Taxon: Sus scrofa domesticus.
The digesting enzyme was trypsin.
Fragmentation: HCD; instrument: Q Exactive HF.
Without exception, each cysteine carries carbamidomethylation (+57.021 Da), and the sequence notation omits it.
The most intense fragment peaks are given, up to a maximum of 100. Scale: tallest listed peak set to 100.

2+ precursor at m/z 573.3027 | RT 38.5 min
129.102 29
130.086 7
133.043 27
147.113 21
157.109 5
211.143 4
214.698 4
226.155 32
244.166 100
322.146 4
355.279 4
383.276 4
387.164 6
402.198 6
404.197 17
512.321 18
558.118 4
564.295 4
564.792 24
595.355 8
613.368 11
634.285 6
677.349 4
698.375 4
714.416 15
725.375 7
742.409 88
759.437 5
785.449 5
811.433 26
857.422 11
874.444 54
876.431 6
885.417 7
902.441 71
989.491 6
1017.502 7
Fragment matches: y1-H2O = 129.102, y1-NH3 = 130.086, imm. C(cam) = 133.043, y1 = 147.113, y2-H2O = 226.155, y2 = 244.166, a3 = 355.279, b3 = 383.276, y3-NH3 = 387.164, y3 = 404.197, b4 = 512.321, precursor-H2O^2+ = 564.295, precursor-NH3^2+ = 564.792, b5-H2O = 595.355, b5 = 613.368, y5 = 634.285, a6 = 714.416, b6-NH3 = 725.375, b6 = 742.409, a7 = 874.444, b7-NH3 = 885.417, b7 = 902.441, y8 = 989.491
Candidates, best first:
1. RLLETECPK (prob. 99%)
Modifications: only the fixed ones | Chemical formula: C48H84N14O16S | Error: -0.2 ppm | Matched intensity: 85% | Backbone bonds with an ion: 7 of 8 | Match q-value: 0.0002 | Protein's organism: Sus scrofa | Stretches of unproven order: none